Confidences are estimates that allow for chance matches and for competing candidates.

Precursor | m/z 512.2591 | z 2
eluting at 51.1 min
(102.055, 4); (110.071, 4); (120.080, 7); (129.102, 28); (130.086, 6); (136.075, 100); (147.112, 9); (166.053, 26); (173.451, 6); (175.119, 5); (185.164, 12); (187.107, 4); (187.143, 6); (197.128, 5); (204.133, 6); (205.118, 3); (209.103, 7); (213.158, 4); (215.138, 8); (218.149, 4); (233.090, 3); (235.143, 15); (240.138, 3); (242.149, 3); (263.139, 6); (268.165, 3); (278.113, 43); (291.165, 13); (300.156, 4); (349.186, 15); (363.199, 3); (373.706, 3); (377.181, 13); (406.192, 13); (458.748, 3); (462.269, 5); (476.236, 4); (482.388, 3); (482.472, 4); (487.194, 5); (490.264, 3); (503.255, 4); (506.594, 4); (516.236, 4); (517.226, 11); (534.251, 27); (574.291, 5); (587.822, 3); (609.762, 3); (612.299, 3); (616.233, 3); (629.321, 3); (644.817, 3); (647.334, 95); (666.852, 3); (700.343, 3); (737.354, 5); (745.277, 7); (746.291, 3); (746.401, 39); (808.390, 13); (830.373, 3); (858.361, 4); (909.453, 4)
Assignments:
129.102  y1-H2O
130.086  y1-NH3
136.075  immonium Y
147.112  y1
185.164  int(VL-CO)
187.107  y2-NH3
204.133  y2
213.158  int(VL)
235.143  int(YV-CO)
242.149  int(LQ)
263.139  int(YV)
278.113  b3
291.165  y3
349.186  a4
373.706  y7^2+
377.181  b4
406.192  y4
462.269  a5
490.264  b5
503.255  precursor-H2O^2+
516.236  y5-H2O
517.226  y5-NH3
534.251  y5
629.321  y6-H2O
647.334  y6
746.401  y7
Call: GGYVLQDSGK
Reliability: secure, 99%
Alternatives: none
Formula: C44H70N12O16 | Calculated monoisotopic mass: 1022.5033 Da | Precursor mass error: +0.4 ppm | Intensity explained: 72% | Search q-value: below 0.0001 | Organism: [Clostridium] asparagiforme | Neutral mass: 1022.504 Da | Residues whose order the peaks leave open: G1-Y3

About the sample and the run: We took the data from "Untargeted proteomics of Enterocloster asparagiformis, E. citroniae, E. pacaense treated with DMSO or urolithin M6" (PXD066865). Sample conditions: material: cell lysate; treatment: vehicle (DMSO); time: 4 h. Enzyme: trypsin. Instrument: Orbitrap Fusion.